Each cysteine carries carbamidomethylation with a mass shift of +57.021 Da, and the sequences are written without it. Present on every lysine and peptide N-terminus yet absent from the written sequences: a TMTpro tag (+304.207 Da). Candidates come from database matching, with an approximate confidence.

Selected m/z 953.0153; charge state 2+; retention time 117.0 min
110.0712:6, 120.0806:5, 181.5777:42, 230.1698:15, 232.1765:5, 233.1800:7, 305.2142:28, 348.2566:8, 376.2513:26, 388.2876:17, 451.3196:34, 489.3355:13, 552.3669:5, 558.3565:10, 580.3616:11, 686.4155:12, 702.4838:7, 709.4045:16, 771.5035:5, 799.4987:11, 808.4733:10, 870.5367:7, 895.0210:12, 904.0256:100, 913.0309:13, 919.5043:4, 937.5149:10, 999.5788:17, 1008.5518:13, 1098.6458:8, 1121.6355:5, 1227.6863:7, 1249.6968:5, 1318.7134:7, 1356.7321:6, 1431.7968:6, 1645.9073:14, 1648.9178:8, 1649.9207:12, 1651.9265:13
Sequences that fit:
1. ALS[+79.9663]QLAEVEEK 99%
Modified residues: phosphorylation on S3 | Chemical formula: C68[13C]14H140N15[15N]4O29P | Theoretical neutral mass: 1904.0153 Da | Intensity explained: 67% | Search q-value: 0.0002
Explained peaks: 305.2142 is whole tag, 348.2566 is a1, 376.2513 is b1, 451.3196 is y1, 489.3355 is b2, 558.3565 is b3-H3PO4, 580.3616 is y2, 686.4155 is b4-H3PO4, 709.4045 is y3, 799.4987 is b5-H3PO4, 808.4733 is y4, 870.5367 is b6-H3PO4, 904.0256 is p-H3PO4++, 919.5043 is y5-H2O, 937.5149 is y5, 999.5788 is b7-H3PO4, 1008.5518 is y6, 1098.6458 is b8-H3PO4, 1121.6355 is y7, 1227.6863 is b9-H3PO4, 1249.6968 is y8, 1318.7134 is y9-H3PO4, 1356.7321 is b10-H3PO4, 1431.7968 is y10-H3PO4

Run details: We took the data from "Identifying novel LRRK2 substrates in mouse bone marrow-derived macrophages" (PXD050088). The sample was prepared from Mus musculus. The study asks how the Parkinson's disease-linked LRRK2 G2019S variant, and a kinase-dead D1994A mutant, change LRRK2 substrate phosphorylation in mouse bone marrow-derived macrophages after lysosomal damage. Wild-type and mutant macrophages, untreated or treated with LLOMe, were compared by TMTpro 16-plex proteomics and phosphoproteomics with four replicates per condition. The sample: material: bone marrow-derived macrophages. Proteins were subjected to digestion with trypsin. Instrument: Orbitrap Eclipse, HCD.